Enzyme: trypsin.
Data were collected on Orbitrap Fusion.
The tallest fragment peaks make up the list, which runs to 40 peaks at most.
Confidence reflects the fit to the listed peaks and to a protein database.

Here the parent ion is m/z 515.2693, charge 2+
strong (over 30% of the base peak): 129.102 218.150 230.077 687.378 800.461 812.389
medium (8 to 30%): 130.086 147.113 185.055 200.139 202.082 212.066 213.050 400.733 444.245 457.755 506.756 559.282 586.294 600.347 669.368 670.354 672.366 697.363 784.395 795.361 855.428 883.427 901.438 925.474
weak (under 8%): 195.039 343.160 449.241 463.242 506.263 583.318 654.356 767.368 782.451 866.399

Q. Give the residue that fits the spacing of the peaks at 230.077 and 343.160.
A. Delta = 113.083; match: leucine or isoleucine (L/I) (residue mass 113.084).

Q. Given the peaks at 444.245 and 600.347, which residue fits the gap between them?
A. With a residue mass of 156.101, arginine (R) matches the gap of 156.102.

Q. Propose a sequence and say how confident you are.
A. DNLSRPEAK - high

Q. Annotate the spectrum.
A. {"129.10": "y1-18", "130.09": "y1-17", "147.11": "y1", "200.14": "y2-18", "202.08": "a2", "212.07": "b2-18", "213.05": "b2-17", "218.15": "y2", "230.08": "b2", "343.16": "b3", "400.73": "y7^2", "444.25": "y4", "449.24": "y8-17^2", "457.76": "y8^2", "506.26": "p-18^2", "506.76": "p-17^2", "583.32": "y5-17", "586.29": "b5", "600.35": "y5", "669.37": "y6-18", "670.35": "y6-17", "687.38": "y6", "782.45": "y7-18", "784.40": "a7", "795.36": "b7-17", "800.46": "y7", "812.39": "b7", "855.43": "a8", "866.40": "b8-17", "883.43": "b8"}

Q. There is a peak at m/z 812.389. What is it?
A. That peak, m/z 812.389, is b7: the first 7 residues (DNLSRPE), charge 1+.

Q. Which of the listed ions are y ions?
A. y1, y2, y4, y5, y6, y7 and y8.

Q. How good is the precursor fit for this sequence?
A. Referenced to the computed m/z of 515.2698, the error is -1.0 ppm.

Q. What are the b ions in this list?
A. b2, b3, b5, b7 and b8.